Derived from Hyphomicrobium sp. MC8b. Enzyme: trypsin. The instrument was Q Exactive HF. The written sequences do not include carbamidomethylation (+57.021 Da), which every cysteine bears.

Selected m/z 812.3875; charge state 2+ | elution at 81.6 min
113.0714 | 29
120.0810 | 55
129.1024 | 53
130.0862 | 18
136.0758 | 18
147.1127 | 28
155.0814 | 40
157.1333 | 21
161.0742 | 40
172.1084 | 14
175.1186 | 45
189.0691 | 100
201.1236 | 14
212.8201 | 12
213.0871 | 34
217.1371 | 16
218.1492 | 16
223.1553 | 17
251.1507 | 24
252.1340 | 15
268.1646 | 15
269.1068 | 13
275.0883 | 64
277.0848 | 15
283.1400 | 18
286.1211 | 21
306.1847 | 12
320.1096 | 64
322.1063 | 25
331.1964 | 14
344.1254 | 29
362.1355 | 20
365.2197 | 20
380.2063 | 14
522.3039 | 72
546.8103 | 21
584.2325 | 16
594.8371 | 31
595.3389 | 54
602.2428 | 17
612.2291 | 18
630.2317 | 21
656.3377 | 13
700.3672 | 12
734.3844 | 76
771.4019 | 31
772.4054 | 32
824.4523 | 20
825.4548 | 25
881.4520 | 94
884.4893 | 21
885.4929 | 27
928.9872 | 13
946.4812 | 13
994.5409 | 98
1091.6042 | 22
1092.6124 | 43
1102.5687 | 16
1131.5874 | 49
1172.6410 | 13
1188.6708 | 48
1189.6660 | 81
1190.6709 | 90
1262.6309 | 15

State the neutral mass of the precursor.
Mass (neutral) 1622.760 Da, computed as (m/z − 1.00728) × 2.

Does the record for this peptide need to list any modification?
None to report.

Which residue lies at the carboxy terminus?
Arginine (R).

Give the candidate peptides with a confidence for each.
ETMMHLFPDLFSR
ID confidence: 99%
Also possible: nothing close

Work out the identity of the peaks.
[(994.54, "y8"), (881.45, "y7"), (734.38, "y6"), (522.30, "y4"), (120.08, "F immonium"), (1131.59, "y9"), (175.12, "y1"), (213.09, "b2-H2O"), (344.13, "b3-H2O"), (630.23, "b5"), (362.14, "b3"), (612.23, "b5-H2O"), (602.24, "a5"), (1262.63, "y10")]

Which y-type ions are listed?
y1, y4, y6, y7, y8, y9 and y10.

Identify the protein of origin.
Uncharacterized conserved protein, circularly permuted ATPgrasp superfamily (SAMN04488557_3098, A0A1I7NRK5, Hyphomicrobium facile), residues 174 to 186.

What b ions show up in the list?
b3 and b5.

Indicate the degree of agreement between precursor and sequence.
Theoretical m/z 812.3865; mass error +1.2 ppm.